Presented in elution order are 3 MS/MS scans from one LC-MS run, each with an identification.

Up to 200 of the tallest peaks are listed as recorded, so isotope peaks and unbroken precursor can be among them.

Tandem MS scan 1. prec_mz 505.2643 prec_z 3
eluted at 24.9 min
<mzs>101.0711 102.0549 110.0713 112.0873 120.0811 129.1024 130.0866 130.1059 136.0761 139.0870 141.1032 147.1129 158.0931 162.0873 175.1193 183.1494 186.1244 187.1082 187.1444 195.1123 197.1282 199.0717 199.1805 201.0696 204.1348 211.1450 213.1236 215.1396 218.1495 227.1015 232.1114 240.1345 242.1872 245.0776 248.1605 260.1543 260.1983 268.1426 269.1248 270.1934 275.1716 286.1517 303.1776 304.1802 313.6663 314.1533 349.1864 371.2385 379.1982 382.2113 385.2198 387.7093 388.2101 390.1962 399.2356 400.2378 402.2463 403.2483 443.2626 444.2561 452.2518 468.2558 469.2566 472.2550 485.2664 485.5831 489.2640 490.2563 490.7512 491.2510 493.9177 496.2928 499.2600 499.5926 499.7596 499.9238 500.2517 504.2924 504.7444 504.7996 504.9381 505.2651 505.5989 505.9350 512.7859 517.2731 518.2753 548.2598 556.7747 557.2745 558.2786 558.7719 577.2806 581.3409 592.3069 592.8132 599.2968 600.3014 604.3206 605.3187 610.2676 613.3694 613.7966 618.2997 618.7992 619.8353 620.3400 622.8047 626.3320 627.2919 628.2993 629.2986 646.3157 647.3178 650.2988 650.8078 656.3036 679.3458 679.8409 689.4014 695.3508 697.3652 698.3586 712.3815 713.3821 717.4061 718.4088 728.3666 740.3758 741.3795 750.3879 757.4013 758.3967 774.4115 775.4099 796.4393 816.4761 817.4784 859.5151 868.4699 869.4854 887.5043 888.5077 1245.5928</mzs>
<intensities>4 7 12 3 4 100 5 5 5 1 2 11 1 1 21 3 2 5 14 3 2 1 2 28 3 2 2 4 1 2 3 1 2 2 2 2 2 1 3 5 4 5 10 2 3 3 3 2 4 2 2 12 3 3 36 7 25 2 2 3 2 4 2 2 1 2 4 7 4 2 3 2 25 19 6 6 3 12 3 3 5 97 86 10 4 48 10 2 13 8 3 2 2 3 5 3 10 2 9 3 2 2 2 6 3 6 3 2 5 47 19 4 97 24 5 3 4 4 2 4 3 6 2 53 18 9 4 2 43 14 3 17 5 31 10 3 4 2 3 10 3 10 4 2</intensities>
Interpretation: RLEC[+125.0477]LKEDVQR
Reliability: 90%
Peaks accounted for:
175.1193 → y1
303.1776 → y2
402.2463 → y3
517.2731 → y4
646.3157 → y5
774.4115 → y6
387.7093 → y6++
887.5043 → y7
444.2561 → y7++
622.8047 → y9++
679.3458 → y10++
270.1934 → b2
399.2356 → b3
627.2919 → b4
314.1533 → b4++
740.3758 → b5
868.4699 → b6
499.2600 → b7++
556.7747 → b8++
158.0931 → y1-NH3
286.1517 → y2-NH3
385.2198 → y3-NH3
500.2517 → y4-NH3
379.1982 → y6-NH3++
869.4854 → y7-H2O
613.7966 → y9-H2O++
382.2113 → b3-NH3
610.2676 → b4-NH3
490.2563 → b7-H2O++
490.7512 → b7-NH3++
548.2598 → b8-NH3++
371.2385 → a3
599.2968 → a4
712.3815 → a5
505.2651 → precursor+++
242.1872 → int. LK
245.0776 → int. ED
101.0711 → imm Q
102.0549 → imm E
112.0873 → imm R-NH3
304.1802 → y2 isotope
388.2101 → y6++ isotope
400.2378 → b3 isotope
403.2483 → y3 isotope
491.2510 → b7-NH3++ isotope
499.7596 → b7++ isotope
505.5989 → precursor+++ isotope
505.9350 → precursor+++ 2nd isotope
518.2753 → y4 isotope
557.2745 → b8++ isotope
600.3014 → a4 isotope
628.2993 → b4 isotope
629.2986 → b4 2nd isotope
647.3178 → y5 isotope
713.3821 → a5 isotope
741.3795 → b5 isotope
775.4099 → y6 isotope
888.5077 → y7 isotope

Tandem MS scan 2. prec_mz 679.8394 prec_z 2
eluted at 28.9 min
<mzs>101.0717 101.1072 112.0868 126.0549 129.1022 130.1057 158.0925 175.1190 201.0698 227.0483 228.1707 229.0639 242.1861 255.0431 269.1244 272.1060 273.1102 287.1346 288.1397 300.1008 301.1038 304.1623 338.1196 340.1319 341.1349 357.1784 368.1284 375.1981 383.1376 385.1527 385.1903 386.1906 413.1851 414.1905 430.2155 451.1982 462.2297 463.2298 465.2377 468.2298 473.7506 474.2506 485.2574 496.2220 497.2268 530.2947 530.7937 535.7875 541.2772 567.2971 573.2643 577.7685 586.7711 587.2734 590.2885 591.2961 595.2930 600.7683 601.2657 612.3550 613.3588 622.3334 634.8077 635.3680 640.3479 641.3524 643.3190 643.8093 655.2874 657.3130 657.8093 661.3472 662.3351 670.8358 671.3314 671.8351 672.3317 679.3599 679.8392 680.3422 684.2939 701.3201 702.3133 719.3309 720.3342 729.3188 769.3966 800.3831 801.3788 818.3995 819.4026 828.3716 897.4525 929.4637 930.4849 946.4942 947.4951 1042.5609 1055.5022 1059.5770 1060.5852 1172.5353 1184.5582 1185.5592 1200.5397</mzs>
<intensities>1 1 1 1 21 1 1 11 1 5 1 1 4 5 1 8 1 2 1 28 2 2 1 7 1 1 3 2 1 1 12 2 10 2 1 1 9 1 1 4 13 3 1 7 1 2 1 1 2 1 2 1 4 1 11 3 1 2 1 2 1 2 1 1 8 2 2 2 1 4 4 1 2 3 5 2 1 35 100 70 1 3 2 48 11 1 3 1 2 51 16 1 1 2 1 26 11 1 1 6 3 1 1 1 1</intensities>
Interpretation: C[+125.0477]AIKVEQSAER
Reliability: 90%
Peaks accounted for:
175.1190 → y1
304.1623 → y2
375.1981 → y3
462.2297 → y4
590.2885 → y5
719.3309 → y6
818.3995 → y7
946.4942 → y8
473.7506 → y8++
1059.5770 → y9
530.2947 → y9++
300.1008 → b2
413.1851 → b3
541.2772 → b4
640.3479 → b5
769.3966 → b6
897.4525 → b7
1184.5582 → b10
158.0925 → y1-NH3
287.1346 → y2-NH3
573.2643 → y5-NH3
701.3201 → y6-H2O
800.3831 → y7-H2O
801.3788 → y7-NH3
929.4637 → y8-NH3
465.2377 → y8-NH3++
1042.5609 → y9-NH3
622.3334 → b5-H2O
201.0698 → a1
272.1060 → a2
385.1903 → a3
612.3550 → a5
670.8358 → precursor-H2O++
671.3314 → precursor-NH3++
679.8392 → precursor++
228.1707 → int. KV
242.1861 → int. IK
357.1784 → int. VEQ
101.0717 → imm Q
101.1072 → imm K
112.0868 → imm R-NH3
273.1102 → a2 isotope
288.1397 → y2-NH3 isotope
301.1038 → b2 isotope
386.1906 → a3 isotope
414.1905 → b3 isotope
463.2298 → y4 isotope
474.2506 → y8++ isotope
530.7937 → y9++ isotope
591.2961 → y5 isotope
613.3588 → a5 isotope
641.3524 → b5 isotope
671.8351 → precursor-NH3++ isotope
672.3317 → precursor-NH3++ 2nd isotope
680.3422 → precursor++ isotope
720.3342 → y6 isotope
819.4026 → y7 isotope
947.4951 → y8 isotope
1060.5852 → y9 isotope
1185.5592 → b10 isotope

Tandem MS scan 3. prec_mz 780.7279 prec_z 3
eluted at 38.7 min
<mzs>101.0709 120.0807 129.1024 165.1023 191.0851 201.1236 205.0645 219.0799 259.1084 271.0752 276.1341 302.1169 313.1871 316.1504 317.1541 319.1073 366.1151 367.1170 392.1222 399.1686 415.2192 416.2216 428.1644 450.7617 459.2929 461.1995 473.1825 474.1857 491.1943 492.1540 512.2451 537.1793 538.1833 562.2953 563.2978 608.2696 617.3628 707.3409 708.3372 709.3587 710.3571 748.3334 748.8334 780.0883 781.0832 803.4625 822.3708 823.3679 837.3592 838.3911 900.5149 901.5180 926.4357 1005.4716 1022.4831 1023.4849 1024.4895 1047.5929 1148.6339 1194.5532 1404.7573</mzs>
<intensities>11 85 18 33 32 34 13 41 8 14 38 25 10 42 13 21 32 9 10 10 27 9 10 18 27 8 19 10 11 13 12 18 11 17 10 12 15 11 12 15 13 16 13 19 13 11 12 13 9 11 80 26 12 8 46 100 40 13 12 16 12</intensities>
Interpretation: FQYC[+125.0477]VAVGAQTFPSVSAPSKK
Reliability: 90%
Peaks accounted for:
459.2929 → y4
617.3628 → y6
803.4625 → y8
900.5149 → y9
450.7617 → y9++
1047.5929 → y10
1148.6339 → y11
1404.7573 → y14
276.1341 → b2
837.3592 → b6
129.1024 → y1-H2O
259.1084 → b2-NH3
313.1871 → int. PSK
399.1686 → int. C[+125.0477]VA
491.1943 → int. YC[+125.0477]V
101.0709 → imm Q
120.0807 → imm F
901.5180 → y9 isotope

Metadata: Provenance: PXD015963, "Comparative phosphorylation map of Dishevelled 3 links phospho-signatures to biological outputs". Organism: Homo sapiens. Sample details: strain: HEK293T; material: cells, anti-FLAG immunoprecipitate (DVL3 gel band); genotype: FLAG-DVL3 overexpression; treatment: TTBK2 co-expression; extract: unenriched digest. Proteolysis: trypsin. Setup: LTQ Orbitrap Elite, HCD.